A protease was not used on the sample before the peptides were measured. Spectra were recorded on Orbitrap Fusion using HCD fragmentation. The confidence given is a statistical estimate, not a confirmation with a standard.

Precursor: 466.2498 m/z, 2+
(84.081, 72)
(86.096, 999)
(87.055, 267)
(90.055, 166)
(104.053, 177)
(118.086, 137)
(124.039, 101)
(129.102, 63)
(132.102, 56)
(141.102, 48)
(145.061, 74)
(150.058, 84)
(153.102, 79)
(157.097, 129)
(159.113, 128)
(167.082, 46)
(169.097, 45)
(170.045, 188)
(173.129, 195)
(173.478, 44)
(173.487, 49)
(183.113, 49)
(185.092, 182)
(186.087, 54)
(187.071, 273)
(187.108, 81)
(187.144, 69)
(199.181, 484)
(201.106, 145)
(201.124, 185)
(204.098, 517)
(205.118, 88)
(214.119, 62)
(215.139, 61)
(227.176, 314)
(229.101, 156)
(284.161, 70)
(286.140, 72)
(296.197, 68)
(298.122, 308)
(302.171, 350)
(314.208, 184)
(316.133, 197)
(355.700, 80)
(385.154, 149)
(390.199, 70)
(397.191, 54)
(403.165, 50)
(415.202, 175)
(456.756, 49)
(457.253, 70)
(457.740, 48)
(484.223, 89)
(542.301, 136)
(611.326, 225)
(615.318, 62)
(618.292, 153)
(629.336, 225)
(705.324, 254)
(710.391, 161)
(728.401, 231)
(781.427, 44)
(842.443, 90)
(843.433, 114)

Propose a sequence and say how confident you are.
1) LLSPMSVNA (confidence 0.99)

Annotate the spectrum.
90.06 [y(1)] | 204.10 [y(2)] | 390.20 [y(4)] | 618.29 [y(6)] | 705.32 [y(7)] | 227.18 [b(2)] | 314.21 [b(3)] | 542.30 [b(5)] | 629.34 [b(6)] | 728.40 [b(7)] | 842.44 [b(8)] | 186.09 [y(2)-H2O] | 187.07 [y(2)-NH3] | 286.14 [y(3)-NH3] | 296.20 [b(3)-H2O] | 611.33 [b(6)-H2O] | 710.39 [b(7)-H2O] | 199.18 [a(2)] | 457.74 [parent-NH3^2+] | 157.10 [int. SP-CO] | 159.11 [int. SV-CO] | 167.08 [int. SP-H2O] | 169.10 [int. SV-H2O] | 173.13 [int. LS-CO] | 183.11 [int. LS-H2O] | 185.09 [int. SP] | 187.11 [int. SV] | 201.11 [int. PM-CO] | 201.12 [int. LS] | 214.12 [int. VN] | 229.10 [int. PM] | 298.12 [int. SPM-H2O] | 316.13 [int. SPM] | 403.17 [int. SPMS] | 415.20 [int. PMSV] | 86.10 [imm. L/I] | 87.06 [imm. N] | 104.05 [imm. M]

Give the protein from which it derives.
T-complex protein 1 subunit delta (CCT4, P50991), residues 182 to 190.